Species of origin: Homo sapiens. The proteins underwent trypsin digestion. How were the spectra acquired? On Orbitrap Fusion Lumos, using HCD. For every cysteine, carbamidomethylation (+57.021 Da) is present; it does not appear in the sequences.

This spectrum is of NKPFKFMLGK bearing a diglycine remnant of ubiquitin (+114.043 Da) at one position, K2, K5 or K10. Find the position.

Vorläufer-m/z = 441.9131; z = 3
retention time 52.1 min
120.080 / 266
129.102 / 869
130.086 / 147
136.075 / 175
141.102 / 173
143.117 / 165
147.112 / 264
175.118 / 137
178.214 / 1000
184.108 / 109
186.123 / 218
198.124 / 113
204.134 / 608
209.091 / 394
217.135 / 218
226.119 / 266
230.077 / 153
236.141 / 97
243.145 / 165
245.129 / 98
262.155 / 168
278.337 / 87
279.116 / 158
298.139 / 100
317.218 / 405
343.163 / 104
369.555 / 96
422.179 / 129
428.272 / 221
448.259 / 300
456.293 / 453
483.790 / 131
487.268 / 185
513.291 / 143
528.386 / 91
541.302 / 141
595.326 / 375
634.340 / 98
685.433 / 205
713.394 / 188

The modification is placed on K5, which gives NKPFK[GG]FMLGK. The assignment to K5 agrees with b2 at 243.145, b4 at 487.268 and y8++ at 541.302, while the assignment to K2 does not. Ion evidence (y2 at 204.134, y3 at 317.218 and y5 at 595.326) fits K5, not K10.

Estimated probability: 99%
Fragment assignments:
y1-H2O 129.102
y2 204.134
y3 317.218
y5 595.326
y4 448.259
b2-NH3 226.119
imm. F 120.080
y1 147.112
y2-H2O 186.123
b4 487.268
b2 243.145
y1-NH3 130.086
y8++ 541.302
internal K[GG]FML 634.340